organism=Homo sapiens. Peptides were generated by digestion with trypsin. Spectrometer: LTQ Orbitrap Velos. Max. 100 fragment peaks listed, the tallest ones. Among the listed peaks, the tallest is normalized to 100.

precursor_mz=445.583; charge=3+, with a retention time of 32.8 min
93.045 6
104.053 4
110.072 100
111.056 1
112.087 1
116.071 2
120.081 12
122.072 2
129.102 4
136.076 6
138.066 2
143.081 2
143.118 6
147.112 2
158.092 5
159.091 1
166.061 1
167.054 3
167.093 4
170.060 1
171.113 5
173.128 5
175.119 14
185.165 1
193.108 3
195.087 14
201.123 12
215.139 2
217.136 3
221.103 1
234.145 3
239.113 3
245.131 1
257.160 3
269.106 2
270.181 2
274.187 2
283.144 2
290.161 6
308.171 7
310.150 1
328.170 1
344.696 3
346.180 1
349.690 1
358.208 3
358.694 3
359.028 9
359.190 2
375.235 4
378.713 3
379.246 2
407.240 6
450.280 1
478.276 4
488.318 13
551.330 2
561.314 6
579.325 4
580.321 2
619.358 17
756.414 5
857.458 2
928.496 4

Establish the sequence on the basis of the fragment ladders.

Precursor (3+) at m/z 445.583: neutral mass 1333.727 Da.

Take water plus a proton (19.018) as the start and read the y series from the C-terminus:
y1 175.119: +156.101 = R
y2 274.187: +99.068 = V
y3 375.235: +101.048 = T
y4 488.318: +113.083 = L/I
y5 619.358: +131.040 = M
y6 756.414: +137.056 = H
y7 857.458: +101.044 = T
y8 928.496: +71.038 = A
What remains between the final y ion and the whole peptide (MH+)? 406.24 = a stretch that the mass alone does not identify

Take a proton (1.007) as the start and read the b series from the N-terminus:
b2 195.087: +194.080 = a gap that may be G + H (this step gives no order)
b3 308.171: +113.084 = L/I
b4 407.240: +99.069 = V
b5 478.276: +71.036 = A
b6 579.325: +101.049 = T

So far the sequence reads [gap 194.080]LVATHMLTVR, with masses in place of the unread parts. Any L could be I.

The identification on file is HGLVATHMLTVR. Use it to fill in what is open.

194.080 Da is HG, whose residues add up to 194.080.
Total: 1333.729 Da calculated, 1333.727 Da from the precursor.

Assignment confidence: 99%
Peak identities: 110.072: immonium H, 619.358: y(5), 175.119: y(1), 195.087: b(2), 488.318: y(4), 201.123: int TV, 308.171: b(3), 407.240: b(4), 143.118: int GL-CO, 561.314: b(6)-H2O, 158.092: y(1)-NH3, 171.113: int GL, 173.128: int TV-CO, 756.414: y(6), 579.325: b(6), 375.235: y(3), 167.093: a(2), 478.276: b(5), 928.496: y(8), 104.053: immonium M, 378.713: y(6)^2+, 239.113: int TH, 358.208: y(3)-NH3, 358.694: b(7)^2+, 257.160: y(2)-NH3, 217.136: int ML-CO, 857.458: y(7), 270.181: int GLV, 551.330: a(6), 274.187: y(2), 269.106: int HM, 379.246: a(4), 215.139: int LT, 112.087: immonium R-NH3, 245.131: int ML, 221.103: int TH-H2O, 310.150: int ATH, 349.690: b(7)-H2O^2+, 346.180: int MLT, 328.170: int MLT-H2O, 450.280: a(5)